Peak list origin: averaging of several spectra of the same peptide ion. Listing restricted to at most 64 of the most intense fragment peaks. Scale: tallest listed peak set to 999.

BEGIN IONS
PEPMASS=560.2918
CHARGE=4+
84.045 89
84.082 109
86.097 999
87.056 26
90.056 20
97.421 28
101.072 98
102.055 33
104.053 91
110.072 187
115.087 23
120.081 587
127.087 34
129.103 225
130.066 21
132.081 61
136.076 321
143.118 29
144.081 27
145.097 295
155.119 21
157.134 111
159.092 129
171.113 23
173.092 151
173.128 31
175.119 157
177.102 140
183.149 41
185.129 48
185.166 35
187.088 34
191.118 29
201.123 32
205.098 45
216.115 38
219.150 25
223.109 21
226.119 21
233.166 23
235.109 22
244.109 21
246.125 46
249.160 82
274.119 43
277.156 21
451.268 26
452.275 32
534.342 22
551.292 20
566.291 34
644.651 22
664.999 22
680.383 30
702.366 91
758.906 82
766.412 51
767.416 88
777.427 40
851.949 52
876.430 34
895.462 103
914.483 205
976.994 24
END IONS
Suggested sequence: TALYSWLFARN[Deamidated]HGGEFVLR
Posterior probability: 99%
Next best: nothing close
Modifications: deamidation on N11
Calculated monoisotopic mass: 2237.1382 Da
Share of listed intensity explained: 69%
Cleavages seen: 10 of 18
From protein: Glutamate--tRNA ligase (gltX, P04805)
Taxon: Escherichia coli
Stretches of unproven order: T1-A2, F8-N11, G13-E15, F16-L18
Matched peaks: 86.097: imm L/I; 120.081: imm F; 136.076: imm Y; 145.097: a2; 914.483: y8; 110.072: imm H; 175.119: y1; 173.092: b2; 159.092: imm W; 157.134: int AL-CO; 895.462: y15^2; 702.366: y12^2; 84.045: imm E-H2O; 249.160: int LY-CO; 758.906: y13^2; 851.949: y14^2; 185.129: int AL; 246.125: int SW-CO; 274.119: int SW; 777.427: y7; 102.055: imm E; 976.994: y16^2; 534.342: y4; 277.156: int LY

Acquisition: This sample is of Escherichia coli origin. Note that fragmentation was by HCD.